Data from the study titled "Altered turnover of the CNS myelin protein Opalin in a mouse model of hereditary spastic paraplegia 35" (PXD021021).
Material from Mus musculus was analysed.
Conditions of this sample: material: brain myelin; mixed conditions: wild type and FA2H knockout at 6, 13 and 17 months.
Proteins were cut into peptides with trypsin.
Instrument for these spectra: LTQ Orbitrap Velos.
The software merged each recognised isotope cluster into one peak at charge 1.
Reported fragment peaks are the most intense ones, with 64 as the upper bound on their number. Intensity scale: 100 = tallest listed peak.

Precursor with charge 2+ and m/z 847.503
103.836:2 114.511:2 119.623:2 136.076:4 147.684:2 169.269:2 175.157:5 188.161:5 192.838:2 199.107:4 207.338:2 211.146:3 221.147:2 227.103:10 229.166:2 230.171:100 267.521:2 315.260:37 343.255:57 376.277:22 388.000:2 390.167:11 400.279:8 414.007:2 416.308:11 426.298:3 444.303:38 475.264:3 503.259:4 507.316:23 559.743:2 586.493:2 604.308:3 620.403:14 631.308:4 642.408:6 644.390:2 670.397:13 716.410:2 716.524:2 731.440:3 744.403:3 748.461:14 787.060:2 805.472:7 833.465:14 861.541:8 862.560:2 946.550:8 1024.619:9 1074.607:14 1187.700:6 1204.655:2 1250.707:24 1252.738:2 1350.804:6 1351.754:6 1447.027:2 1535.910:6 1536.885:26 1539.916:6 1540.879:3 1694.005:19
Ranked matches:
1) (tmt)-LTPEYLQLMK(tmt): 0.99
Molecular formula: C73[13C]8H134N14[15N]2O20S
Theoretical neutral mass: 1692.9890 Da
Share of listed intensity explained: 79%
Backbone bonds with an ion: 8 of 9
Source protein: Erlin-2 (Erlin2, Q8BFZ9)
Position in protein: 276-285
Species: Mus musculus
Measured neutral mass: 1692.991 Da
Residues whose order the peaks leave open: P3-E4
Annotation:
136.076	Y immonium
199.107	internal TP
227.103	internal PE
230.171	tag ion
315.260	a1
343.255	b1
376.277	y1
390.167	internal PEY
416.308	a2
444.303	b2
507.316	y2
620.403	y3
631.308	internal PEYLQ
642.408	a4
670.397	b4
731.440	y4-NH3
748.461	y4
805.472	a5
833.465	b5
861.541	y5
946.550	b6
1024.619	y6
1074.607	b7
1187.700	b8
1250.707	y8
1351.754	y9
1694.005	precursor